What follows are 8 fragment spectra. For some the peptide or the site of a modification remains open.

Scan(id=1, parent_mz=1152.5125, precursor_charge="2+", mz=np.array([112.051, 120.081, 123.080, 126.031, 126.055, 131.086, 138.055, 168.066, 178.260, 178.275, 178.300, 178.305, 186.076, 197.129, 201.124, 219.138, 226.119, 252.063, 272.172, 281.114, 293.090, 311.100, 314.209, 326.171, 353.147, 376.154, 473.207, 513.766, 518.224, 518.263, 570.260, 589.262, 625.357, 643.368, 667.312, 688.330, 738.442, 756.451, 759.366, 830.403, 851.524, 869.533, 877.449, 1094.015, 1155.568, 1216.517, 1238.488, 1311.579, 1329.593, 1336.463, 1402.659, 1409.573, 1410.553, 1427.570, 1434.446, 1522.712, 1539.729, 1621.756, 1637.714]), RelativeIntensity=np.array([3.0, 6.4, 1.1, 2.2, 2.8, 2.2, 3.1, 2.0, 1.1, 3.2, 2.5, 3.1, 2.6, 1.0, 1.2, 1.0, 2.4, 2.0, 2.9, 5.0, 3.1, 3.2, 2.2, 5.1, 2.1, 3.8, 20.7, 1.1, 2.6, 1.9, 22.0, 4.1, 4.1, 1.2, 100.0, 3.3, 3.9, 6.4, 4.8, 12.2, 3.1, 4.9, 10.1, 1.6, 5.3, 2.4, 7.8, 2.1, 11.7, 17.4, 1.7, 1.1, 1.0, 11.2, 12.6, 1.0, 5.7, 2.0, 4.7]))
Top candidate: IAEMGSTDS[Phospho]LDNIPLPPPPEM [70%]; IAEMGST[Phospho]DSLDNIPLPPPPEM [15%]; another sequence or form [15%]
Localization is not certain.
Species: Exaiptasia diaphana
Fragment ions (best match): 376.154 -> y3, 473.207 -> y4, 518.263 -> int PPPPE, 570.260 -> y5, 589.262 -> b6, 667.312 -> y6, 877.449 -> y8, 1216.517 -> b12-H3PO4, 1329.593 -> b13-H3PO4, 1409.573 -> b13-H2O, 1410.553 -> b13-NH3, 1427.570 -> b13, 1539.729 -> b15-H3PO4, 1637.714 -> b15

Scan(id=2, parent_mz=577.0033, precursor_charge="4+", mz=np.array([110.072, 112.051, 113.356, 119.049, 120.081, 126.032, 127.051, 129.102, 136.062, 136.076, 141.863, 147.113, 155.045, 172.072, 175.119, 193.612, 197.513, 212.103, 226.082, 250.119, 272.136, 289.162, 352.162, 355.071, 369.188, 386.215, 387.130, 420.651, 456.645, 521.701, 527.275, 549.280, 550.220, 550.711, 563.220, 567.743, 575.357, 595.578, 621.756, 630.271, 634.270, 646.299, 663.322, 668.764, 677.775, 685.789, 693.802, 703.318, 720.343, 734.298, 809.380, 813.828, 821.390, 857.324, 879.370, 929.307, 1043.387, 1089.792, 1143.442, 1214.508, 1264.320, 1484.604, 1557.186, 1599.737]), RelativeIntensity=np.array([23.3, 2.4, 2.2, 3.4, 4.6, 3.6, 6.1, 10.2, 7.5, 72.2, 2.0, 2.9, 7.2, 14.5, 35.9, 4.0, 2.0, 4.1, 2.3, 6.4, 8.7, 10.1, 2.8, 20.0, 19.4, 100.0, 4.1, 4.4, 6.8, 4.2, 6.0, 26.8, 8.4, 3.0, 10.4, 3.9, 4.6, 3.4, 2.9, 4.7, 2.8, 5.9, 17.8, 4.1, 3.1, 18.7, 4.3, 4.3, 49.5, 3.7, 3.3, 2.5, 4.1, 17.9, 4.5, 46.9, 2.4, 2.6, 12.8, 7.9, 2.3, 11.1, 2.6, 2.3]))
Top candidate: GNNYVNNDITVQNTGNYPNR + a calcium ion in place of two protons (+37.947 Da) (site open) [90%]
Species: Exaiptasia diaphana
Fragment ions: 136.076 -> Y immonium, 155.045 -> b2-NH3, 172.072 -> b2, 175.119 -> y1, 193.612 -> y3^2, 212.103 -> int PN, 272.136 -> y2-NH3, 289.162 -> y2, 352.162 -> y6-NH3^2, 369.188 -> y3-NH3, 386.215 -> y3, 549.280 -> y4, 646.299 -> y5-NH3, 663.322 -> y5, 703.318 -> y6-NH3, 720.343 -> y6, 821.390 -> y7, 929.307 -> b8, 1143.442 -> b10, 1484.604 -> b13

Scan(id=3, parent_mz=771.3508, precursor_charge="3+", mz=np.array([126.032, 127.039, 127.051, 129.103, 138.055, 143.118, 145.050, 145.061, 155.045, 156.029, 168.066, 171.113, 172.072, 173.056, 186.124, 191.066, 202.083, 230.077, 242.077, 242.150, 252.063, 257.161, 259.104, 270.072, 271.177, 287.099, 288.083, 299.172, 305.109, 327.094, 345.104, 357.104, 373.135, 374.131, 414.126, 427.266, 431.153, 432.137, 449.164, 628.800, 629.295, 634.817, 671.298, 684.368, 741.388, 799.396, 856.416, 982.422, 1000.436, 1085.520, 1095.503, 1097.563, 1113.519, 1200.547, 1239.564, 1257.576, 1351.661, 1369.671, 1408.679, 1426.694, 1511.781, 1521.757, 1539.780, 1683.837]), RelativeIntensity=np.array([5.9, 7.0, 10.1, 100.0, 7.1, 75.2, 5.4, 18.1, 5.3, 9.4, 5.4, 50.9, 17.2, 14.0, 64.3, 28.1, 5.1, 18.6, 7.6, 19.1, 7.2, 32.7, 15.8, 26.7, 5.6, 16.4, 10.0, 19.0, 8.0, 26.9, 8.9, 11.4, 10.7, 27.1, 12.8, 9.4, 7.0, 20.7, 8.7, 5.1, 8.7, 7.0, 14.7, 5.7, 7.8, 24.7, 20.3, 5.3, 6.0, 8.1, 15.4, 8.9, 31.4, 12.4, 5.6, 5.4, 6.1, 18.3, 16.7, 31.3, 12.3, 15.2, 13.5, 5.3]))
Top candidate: none found

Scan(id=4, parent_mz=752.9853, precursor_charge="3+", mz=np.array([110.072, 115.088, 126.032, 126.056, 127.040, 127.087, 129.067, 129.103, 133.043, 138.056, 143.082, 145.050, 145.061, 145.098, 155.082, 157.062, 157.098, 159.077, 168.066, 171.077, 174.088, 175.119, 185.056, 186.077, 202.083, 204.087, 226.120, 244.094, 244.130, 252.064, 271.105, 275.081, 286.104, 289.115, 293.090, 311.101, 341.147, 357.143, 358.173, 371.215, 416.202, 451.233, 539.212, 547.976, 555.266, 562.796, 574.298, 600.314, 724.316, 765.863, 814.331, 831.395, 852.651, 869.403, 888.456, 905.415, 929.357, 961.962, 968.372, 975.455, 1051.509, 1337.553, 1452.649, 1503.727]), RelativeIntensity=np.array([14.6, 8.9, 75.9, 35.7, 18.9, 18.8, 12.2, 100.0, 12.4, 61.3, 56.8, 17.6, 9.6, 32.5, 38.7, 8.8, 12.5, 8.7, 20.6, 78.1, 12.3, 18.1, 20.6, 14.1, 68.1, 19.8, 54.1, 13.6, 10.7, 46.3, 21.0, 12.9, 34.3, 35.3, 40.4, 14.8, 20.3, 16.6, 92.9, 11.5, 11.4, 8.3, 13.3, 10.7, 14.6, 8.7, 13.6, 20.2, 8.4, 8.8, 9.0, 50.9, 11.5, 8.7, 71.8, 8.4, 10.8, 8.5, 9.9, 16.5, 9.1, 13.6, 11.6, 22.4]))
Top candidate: no peptide assigned

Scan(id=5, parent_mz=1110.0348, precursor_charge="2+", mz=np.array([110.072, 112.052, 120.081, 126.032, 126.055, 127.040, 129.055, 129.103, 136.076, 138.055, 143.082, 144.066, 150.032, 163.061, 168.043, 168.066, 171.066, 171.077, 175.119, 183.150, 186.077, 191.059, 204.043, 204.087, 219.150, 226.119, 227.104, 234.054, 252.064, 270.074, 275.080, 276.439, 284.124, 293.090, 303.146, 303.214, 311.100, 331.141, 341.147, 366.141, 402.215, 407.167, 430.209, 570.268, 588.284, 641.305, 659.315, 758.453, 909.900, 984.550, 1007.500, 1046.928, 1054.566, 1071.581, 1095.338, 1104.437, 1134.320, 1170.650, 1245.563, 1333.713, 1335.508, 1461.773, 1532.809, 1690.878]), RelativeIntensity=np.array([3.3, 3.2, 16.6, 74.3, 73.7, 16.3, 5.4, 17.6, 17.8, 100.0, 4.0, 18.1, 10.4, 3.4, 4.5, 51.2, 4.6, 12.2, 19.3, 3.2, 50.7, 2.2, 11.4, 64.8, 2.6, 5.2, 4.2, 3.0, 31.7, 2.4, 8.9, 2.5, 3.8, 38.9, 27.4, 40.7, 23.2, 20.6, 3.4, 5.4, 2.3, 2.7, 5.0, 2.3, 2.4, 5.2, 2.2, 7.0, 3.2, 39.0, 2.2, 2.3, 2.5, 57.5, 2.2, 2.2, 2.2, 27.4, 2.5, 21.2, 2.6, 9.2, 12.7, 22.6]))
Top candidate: NS[Phospho]FVGTAQYVSPELLNDKR with an M+1 precursor [99%]
Modifications: phosphorylation on S2 | Formula: C94H149N26O34P | Monoisotopic mass: 2217.0467 Da | Matched intensity: 31% | Cleavages seen: 10 of 18 | Species: Exaiptasia diaphana | Stretches of unproven order: N1-V4, G5-T6, P12-E13, L14-D17
Fragment ions: 120.081 -> F immonium, 136.076 -> Y immonium, 175.119 -> y1, 303.214 -> y2, 331.141 -> b3-H3PO4, 430.209 -> b4-H3PO4, 588.284 -> b6-H3PO4, 659.315 -> b7-H3PO4, 758.453 -> y6, 984.550 -> y8, 1071.581 -> y9, 1170.650 -> y10, 1333.713 -> y11, 1461.773 -> y12, 1532.809 -> y13, 1690.878 -> y15

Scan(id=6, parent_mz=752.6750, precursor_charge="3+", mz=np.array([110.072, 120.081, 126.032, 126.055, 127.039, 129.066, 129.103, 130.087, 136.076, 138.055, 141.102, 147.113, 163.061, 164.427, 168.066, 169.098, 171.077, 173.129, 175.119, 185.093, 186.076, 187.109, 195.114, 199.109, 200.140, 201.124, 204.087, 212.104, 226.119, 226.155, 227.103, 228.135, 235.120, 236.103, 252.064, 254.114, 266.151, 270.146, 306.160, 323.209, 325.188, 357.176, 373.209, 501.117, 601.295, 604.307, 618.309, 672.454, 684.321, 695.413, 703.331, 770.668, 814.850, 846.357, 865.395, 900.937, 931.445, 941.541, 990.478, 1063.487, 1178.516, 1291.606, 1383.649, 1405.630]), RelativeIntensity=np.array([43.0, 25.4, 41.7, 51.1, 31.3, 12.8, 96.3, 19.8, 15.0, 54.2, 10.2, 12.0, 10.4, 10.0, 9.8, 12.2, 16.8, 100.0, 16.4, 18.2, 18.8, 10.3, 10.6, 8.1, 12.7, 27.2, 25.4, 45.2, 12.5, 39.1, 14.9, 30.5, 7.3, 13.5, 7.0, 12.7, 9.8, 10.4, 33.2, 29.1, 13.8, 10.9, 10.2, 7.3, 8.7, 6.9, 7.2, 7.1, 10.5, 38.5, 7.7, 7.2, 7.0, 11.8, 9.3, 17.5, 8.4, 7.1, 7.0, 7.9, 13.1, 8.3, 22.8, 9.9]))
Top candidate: SLSS[Phospho]PNLANLDDDSKEDNIK with an M+1 precursor [60%]; SLS[Phospho]SPNLANLDDDSKEDNIK with an M+1 precursor [25%]; another sequence or form [15%]
Localization is not certain.
Fragment ions (best match): 129.103 -> y1-H2O, 130.087 -> y1-NH3, 147.113 -> y1, 173.129 -> a2, 201.124 -> b2, 270.146 -> b3-H2O, 325.188 -> int PNL, 357.176 -> b4-H3PO4, 618.309 -> y5, 703.331 -> y12^2, 900.937 -> y16^2, 931.445 -> y8-NH3, 1063.487 -> y9, 1178.516 -> y10, 1291.606 -> y11, 1405.630 -> y12

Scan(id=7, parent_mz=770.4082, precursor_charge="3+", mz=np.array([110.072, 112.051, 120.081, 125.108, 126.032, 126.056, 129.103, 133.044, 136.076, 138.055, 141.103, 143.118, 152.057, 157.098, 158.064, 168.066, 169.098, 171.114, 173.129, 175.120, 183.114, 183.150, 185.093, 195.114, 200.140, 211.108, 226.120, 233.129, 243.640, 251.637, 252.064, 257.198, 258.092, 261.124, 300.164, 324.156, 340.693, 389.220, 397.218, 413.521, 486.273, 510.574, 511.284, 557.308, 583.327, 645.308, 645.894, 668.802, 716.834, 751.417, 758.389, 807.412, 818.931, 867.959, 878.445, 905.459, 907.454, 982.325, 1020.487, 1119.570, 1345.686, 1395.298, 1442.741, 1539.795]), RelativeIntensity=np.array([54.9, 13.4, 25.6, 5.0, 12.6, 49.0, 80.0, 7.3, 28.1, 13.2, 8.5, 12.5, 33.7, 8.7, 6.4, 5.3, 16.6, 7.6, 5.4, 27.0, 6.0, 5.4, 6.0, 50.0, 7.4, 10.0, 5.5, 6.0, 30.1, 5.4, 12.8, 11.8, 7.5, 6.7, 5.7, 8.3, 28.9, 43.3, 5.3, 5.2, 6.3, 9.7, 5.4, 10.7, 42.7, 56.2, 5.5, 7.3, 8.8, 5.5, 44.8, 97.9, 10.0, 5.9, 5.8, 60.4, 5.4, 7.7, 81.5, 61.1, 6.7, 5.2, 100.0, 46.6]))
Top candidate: KKPYLTTEQVVDFINNNQR with an M+2 precursor [90%]
Modifications: none | Formula: C102H163N29O32 | Monoisotopic mass: 2306.2019 Da | Matched intensity: 38% | Cleavages seen: 7 of 18 | Species: Exaiptasia diaphana | Stretches of unproven order: P3-V10, N15-Q18
Fragment ions: 120.081 -> F immonium, 129.103 -> b2^2, 136.076 -> Y immonium, 175.120 -> y1, 257.198 -> b2, 389.220 -> int KPY, 645.308 -> y5, 758.389 -> y6, 905.459 -> y7, 1020.487 -> y8, 1119.570 -> y9

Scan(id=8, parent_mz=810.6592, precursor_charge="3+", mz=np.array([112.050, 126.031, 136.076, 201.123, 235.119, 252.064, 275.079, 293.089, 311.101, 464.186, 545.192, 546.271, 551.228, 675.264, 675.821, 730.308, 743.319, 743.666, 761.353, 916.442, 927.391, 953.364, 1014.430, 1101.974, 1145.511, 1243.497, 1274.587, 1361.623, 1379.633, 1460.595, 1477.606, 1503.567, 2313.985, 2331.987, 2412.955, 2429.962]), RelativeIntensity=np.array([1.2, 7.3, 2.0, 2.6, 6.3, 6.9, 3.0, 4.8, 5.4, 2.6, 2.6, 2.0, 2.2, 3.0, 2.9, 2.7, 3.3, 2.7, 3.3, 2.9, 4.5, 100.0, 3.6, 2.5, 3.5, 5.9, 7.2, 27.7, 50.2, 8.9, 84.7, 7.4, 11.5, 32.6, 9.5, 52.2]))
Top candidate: YSTGHEYDPHNDSPTNRSS[Phospho]VS [35%]; YSTGHEYDPHNDSPTNRS[Phospho]SVS [35%]; YSTGHEYDPHNDSPT[Phospho]NRSSVS [15%]; YSTGHEYDPHNDSPTNRSSVS[Phospho] [5%]
Localization is not certain.
Species: Exaiptasia diaphana
Fragment ions (best match): 136.076 -> Y immonium, 235.119 -> int PH, 464.186 -> int DPHN, 675.264 -> b6, 730.308 -> y13-H2O^2, 916.442 -> y9-H3PO4, 927.391 -> y8, 953.364 -> b8, 1014.430 -> y9, 1145.511 -> y11-H3PO4, 1243.497 -> y11, 1379.633 -> y13-H3PO4, 1460.595 -> y13-NH3, 1477.606 -> y13, 1503.567 -> b13, 2429.962 -> parent

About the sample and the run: Taxon: Exaiptasia diaphana. Phosphoproteomics of the sea anemone Aiptasia comparing aposymbiotic (symbiont-free) and symbiotic anemones. The digestion used trypsin. Where isotope peaks gave a fragment's charge, it was converted to its singly charged m/z.